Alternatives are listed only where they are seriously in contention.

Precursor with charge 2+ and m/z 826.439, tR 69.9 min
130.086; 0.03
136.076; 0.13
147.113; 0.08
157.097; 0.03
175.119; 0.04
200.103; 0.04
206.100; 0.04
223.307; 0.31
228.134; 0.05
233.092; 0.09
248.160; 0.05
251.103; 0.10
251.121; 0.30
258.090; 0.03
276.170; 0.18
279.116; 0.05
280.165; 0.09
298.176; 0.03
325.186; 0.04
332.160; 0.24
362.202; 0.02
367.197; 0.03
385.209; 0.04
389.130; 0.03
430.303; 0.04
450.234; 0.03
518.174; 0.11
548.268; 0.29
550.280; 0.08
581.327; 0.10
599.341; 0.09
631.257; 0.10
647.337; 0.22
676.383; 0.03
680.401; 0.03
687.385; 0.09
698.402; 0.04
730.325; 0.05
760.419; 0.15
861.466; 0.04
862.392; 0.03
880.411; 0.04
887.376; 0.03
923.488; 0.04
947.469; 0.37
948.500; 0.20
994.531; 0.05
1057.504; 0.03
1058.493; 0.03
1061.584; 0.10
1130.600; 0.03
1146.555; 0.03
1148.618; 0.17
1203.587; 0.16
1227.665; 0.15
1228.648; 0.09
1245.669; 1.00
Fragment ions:
- y_1+, 147.113
- y_2+, 248.160
- y_3+, 362.202
- y_5+, 548.268
- y_6+, 647.337
- y_7+, 760.419
- y_8+, 861.466
- y_9+, 948.500
- y_10+, 1061.584
- y_11+, 1148.618
- y_12+, 1245.669
- y_13++, 687.385
- b_2+, 279.116
- y_1-NH3+, 130.086
- y_11-H2O+, 1130.600
- y_12-H2O+, 1227.665
- y_12-NH3+, 1228.648
- a_2+, 251.121
- int(VG), 157.097
- int(FK), 276.170
- int(PSL-H2O), 280.165
- int(PSL), 298.176
- int(PSLS), 385.209
- int(PSLSTI), 599.341
Peptide candidates:
1. MFKPSLSTIVGENTK [0.99]
PTMs: none
Formula: C73H122N18O23S
Theoretical neutral mass: 1650.8651 Da
Intensity explained: 58%
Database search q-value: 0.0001
Protein match: CBS domain-containing protein CBSCBSPB3 (KK1_016397, A0A151T4A0)
Location: 198-212
Protein's organism: Cajanus cajan
Observed mass: 1650.863 Da

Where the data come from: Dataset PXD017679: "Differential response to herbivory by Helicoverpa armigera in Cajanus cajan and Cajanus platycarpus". The biological source of the sample is Cajanus cajan. Recorded for this sample: material: leaf. Enzyme used for proteolysis: trypsin. Spectra from Q Exactive HF.